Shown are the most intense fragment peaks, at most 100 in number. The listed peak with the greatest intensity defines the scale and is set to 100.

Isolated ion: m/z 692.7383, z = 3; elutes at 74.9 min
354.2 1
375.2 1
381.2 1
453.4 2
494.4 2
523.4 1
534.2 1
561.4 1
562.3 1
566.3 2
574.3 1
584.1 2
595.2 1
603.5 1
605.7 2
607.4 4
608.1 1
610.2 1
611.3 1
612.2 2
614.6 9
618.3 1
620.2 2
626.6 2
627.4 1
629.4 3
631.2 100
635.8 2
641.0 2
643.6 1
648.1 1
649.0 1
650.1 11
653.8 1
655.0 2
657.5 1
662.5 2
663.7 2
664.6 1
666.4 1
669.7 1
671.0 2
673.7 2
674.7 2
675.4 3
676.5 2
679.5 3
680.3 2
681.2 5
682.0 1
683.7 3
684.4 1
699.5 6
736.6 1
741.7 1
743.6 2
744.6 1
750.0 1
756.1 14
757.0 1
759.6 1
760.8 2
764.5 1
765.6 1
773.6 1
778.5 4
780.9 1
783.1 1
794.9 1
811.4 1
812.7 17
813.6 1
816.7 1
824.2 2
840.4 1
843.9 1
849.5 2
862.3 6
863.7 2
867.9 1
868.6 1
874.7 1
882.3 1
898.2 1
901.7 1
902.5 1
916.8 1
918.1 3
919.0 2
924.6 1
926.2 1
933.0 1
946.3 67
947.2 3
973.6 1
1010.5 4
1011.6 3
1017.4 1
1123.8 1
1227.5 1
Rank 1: GQPAVLIVAPLSGHYATLLR - almost certain
Calculated mass: 2075.1891 Da
Matched intensity: 64%
Measured neutral mass: 2075.193 Da
Assigned peaks:
* 614.6 = y11^2
* 650.1 = y12^2
* 699.5 = y13^2
* 756.1 = y14^2
* 812.7 = y15^2
* 862.3 = y16^2
* 946.3 = y18^2
* 631.2 = y18^3
* 1010.5 = y19^2
* 679.5 = b7
* 778.5 = b8
* 641.0 = y12-H2O^2

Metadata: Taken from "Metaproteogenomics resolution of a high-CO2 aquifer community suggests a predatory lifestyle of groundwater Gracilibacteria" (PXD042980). The digesting enzyme was trypsin. Tandem mass spectra were obtained on LTQ Orbitrap Elite by means of CID fragmentation. Fragment tolerance: 0.5 m/z.